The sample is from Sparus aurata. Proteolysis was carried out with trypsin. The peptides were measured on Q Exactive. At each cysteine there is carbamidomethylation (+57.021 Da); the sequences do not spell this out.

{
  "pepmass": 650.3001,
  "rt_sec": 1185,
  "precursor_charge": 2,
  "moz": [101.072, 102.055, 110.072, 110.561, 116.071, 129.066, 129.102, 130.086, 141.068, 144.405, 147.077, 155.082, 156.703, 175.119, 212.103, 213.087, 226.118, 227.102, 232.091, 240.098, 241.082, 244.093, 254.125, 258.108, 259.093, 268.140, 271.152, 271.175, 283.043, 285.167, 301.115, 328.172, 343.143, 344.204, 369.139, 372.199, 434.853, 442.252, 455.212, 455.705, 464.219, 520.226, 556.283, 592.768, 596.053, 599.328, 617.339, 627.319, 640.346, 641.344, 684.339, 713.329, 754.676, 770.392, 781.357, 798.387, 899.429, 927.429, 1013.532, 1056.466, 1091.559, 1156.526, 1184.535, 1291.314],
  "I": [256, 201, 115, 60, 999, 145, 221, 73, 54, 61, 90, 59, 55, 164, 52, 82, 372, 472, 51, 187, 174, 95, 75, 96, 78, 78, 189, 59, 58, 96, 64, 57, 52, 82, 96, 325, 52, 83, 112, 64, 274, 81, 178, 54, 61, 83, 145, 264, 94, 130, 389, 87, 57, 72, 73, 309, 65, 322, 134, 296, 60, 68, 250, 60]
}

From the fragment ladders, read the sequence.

The neutral mass of the precursor (m/z 650.3001, 2+) is 1298.586 Da.

Series: b; read from: N-terminus; start: a proton (1.007):
b2 271.152: +270.145 = possibly N + R (order not shown)
b3 372.199: +101.047 = T
b5 556.283: +184.084 = possibly P + S (order not shown)
b6 627.319: +71.036 = A
b7 684.339: +57.020 = G
b8 798.387: +114.048 = N
b9 927.429: +129.042 = E
b10 1056.466: +129.037 = E
b11 1184.535: +128.069 = Q
MH+ - H2O - last b ion: 97.05 = P

Result: [270.145]T[184.084]AGNEEQP, incomplete where a mass is shown.

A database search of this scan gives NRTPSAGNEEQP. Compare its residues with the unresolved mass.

NR accounts for the 270.145 gap (calc. 270.144).
PS accounts for the 184.084 gap (calc. 184.085).
Total: 1298.585 Da calculated, 1298.586 Da from the precursor.

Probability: 0.99
Assigned peaks: 116.071: y1 | 227.102: y2-17 | 684.339: b7 | 226.118: y2-18 | 372.199: b3 | 927.429: b9 | 798.387: b8 | 1056.466: b10 | 464.219: b9^2 | 627.319: b6 | 101.072: imm Q | 1184.535: b11 | 102.055: imm E | 271.152: b2 | 240.098: int. EQ-18 | 556.283: b5 | 241.082: int. EE-18 | 129.066: int. AG | 455.212: b9-18^2 | 258.108: int. EQ | 244.093: int. NE | 599.328: a6 | 344.204: a3 | 520.226: b10-17^2 | 259.093: int. EE | 254.125: b2-17 | 781.357: b8-17 | 770.392: a8 | 899.429: a9 | 301.115: int. GNE | 455.705: b9-17^2 | 592.768: b11^2